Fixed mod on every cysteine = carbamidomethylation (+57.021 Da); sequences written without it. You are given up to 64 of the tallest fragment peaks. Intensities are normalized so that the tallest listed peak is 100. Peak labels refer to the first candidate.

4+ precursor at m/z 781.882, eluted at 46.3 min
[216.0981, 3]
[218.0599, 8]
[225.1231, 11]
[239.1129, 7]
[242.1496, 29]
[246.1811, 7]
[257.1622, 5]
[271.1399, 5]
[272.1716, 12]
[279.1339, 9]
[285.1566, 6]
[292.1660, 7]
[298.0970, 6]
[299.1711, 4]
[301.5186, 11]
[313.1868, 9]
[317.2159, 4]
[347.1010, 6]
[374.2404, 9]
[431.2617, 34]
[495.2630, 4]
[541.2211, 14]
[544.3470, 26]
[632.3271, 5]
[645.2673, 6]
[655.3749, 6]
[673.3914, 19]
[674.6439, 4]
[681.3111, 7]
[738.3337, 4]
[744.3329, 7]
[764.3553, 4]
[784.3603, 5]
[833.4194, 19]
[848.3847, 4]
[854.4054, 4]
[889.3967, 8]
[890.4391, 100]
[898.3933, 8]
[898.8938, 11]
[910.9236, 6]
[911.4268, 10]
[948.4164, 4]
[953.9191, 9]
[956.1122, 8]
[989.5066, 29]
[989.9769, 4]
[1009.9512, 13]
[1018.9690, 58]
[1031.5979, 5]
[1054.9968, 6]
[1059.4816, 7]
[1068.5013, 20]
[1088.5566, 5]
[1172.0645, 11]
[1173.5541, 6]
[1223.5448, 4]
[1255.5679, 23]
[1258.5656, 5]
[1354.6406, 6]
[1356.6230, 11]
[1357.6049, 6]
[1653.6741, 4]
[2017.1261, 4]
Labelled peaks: y2 +VK at 246.1811, y3 +A at 317.2159, y4 +G at 374.2404, y5 +G at 431.2617, y6 +L at 544.3470, y7 +E at 673.3914, y8 +C at 833.4194, y9 +G at 890.4391, y10 +V at 989.5066, y10^2 at 495.2630, y21^2 at 1172.0645, b2 +LQ at 242.1496, b3 +A at 313.1868, b6 +ACH at 681.3111, b15^2 at 910.9236, b17^2 +TD at 1018.9690, b18^2 +V at 1068.5013, y7-H2O at 655.3749, b2-NH3 at 225.1231, b7-H2O at 764.3553, b17-H2O^2 at 1009.9512, b18-H2O^2 at 1059.4816, int(TN) at 216.0981, int(GC) at 218.0599, int(HT) at 239.1129, int(QAA) at 271.1399, int(GGAV) at 285.1566, int(CH) at 298.0970, int(LGGA) at 299.1711, int(GCE) at 347.1010, b15^2 M+1 at 911.4268
Plausible peptides:
1) LQAACHTPYFRPYTNTDVVGCELGGAVK | 0.99
Formula: C137H210N38O42S2; Theoretical neutral mass: 3123.4906 Da; Intensity explained: 67%

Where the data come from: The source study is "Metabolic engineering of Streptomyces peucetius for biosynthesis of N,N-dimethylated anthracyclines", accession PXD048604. The sample analysed here came from Streptomyces peucetius subsp. caesius. Peptides were generated by digestion with trypsin. Mass spectrometer: Q Exactive HF. Fragmentation method: HCD.